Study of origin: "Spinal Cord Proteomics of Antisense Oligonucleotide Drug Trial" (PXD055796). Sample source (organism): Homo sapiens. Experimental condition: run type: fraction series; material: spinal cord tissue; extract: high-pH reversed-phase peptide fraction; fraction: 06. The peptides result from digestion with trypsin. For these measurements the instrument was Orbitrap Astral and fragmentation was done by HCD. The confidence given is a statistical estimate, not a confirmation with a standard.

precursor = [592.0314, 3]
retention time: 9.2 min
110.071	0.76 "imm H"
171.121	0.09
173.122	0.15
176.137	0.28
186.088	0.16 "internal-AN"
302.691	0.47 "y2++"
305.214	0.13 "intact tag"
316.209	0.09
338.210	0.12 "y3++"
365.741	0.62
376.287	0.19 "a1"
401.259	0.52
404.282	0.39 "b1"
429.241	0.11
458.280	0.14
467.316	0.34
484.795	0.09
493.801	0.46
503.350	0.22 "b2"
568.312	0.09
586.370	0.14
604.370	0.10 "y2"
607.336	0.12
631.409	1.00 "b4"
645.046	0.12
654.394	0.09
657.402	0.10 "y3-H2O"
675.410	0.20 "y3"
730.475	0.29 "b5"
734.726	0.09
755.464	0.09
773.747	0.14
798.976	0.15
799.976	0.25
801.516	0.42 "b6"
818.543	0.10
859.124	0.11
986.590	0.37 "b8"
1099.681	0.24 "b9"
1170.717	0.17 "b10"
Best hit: [+304.2071]-VVAGVANALAH[+15.9949]K[+304.2071]
Conf.: 90%
Modifications: a TMTpro tag on the N-terminus, oxidation on H11 and a TMTpro tag on K12
Chemical formula: C67[13C]14H138N18[15N]4O21
Mass error: -1.9 ppm
Bond coverage: 8 of 11
Order not fixed by the main ion series: A3-G4, N7-A8, H11-K12